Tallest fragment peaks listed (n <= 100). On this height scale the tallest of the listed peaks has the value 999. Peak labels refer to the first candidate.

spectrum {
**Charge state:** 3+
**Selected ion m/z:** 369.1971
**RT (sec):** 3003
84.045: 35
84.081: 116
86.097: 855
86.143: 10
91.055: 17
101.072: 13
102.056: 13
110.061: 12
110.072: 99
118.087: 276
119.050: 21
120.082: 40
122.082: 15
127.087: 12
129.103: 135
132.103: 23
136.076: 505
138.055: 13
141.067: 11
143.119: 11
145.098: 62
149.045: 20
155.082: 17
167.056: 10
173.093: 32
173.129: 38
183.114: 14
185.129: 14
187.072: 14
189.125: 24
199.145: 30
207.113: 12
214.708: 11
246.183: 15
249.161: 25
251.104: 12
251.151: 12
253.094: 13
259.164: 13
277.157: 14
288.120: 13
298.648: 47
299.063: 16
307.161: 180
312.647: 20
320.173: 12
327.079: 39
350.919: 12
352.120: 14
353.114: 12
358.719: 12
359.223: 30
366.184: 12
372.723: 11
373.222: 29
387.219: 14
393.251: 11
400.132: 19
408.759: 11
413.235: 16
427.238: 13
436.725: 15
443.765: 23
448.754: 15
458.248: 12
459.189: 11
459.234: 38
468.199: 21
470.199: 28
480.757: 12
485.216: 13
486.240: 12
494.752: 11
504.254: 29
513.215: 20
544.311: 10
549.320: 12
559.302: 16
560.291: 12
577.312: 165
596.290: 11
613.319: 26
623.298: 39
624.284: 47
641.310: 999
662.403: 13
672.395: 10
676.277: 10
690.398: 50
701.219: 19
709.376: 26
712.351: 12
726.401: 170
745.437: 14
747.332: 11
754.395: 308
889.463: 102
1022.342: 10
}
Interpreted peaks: y1+ +V (118.087) | y2+ +A (189.125) | b4+ (504.254) | b5+ +H (641.310) | b6+ +I (754.395) | b7++ +Y (459.234) | b8++ +A (494.752) | b4-H2O+ (486.240) | b5-CH4SO+ (577.312) | b5-H2O+ (623.298) | b5-NH3+ (624.284) | b5-NH3++ (312.647) | b6-CH4SO+ (690.398) | a5+ (613.319) | a6+ (726.401) | int IY-CO (249.161) | int HI (251.151) | int DH (253.094) | int IY (277.157) | int M[Oxidation]DH (400.132) | int LM[Oxidation]DH (513.215) | immonium K-NH3 (84.081) | immonium L/I (86.097) | immonium H (110.072) | immonium Y (136.076)
Peptide call: KLM[Oxidation]DHIYAV - near certain, 99%
Share of listed intensity explained: 70% | Backbone bonds with an ion: 5 of 8 | Source protein: Conserved oligomeric Golgi complex subunit 5 (COG5, Q9UP83) | Residues: 336-344 | Observed mass: 1104.569 Da

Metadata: This one is from Homo sapiens. Conditions of this sample: extract: MHC class I immunoprecipitated peptides. The peptides went into the measurement without being digested by a protease. The instrument used was orbitrap.